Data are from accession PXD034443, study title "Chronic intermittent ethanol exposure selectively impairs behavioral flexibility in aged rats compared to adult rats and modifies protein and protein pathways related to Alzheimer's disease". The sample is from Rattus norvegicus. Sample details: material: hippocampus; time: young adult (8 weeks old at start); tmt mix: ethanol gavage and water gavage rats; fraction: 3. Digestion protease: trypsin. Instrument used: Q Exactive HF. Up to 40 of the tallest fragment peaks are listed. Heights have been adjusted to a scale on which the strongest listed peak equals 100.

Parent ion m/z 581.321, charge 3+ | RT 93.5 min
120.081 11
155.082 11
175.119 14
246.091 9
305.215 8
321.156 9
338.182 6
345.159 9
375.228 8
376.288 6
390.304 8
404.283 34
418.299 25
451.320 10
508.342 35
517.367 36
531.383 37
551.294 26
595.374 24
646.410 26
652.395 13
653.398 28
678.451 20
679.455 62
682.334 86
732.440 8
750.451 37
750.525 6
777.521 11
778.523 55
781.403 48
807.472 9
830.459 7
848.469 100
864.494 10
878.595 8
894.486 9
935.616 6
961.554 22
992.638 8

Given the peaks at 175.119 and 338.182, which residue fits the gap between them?
The separation is 163.063, consistent with tyrosine (Y) at residue mass 163.063.

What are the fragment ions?
175.12 y1
338.18 y2
551.29 y4
682.33 y5
781.40 y6
894.49 y7
404.28 b1
517.37 b2
646.41 b3
848.47 b5
961.55 b6
321.16 y2-NH3
830.46 b5-H2O
376.29 a1
246.09 int. MN
345.16 int. VMN
305.22 intact tag

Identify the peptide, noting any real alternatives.
(tmtpro)-VLESDLVMNVYR, almost certain

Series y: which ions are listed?
y1, y2, y4, y5, y6 and y7.

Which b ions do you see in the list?
b1, b2, b3, b5 and b6.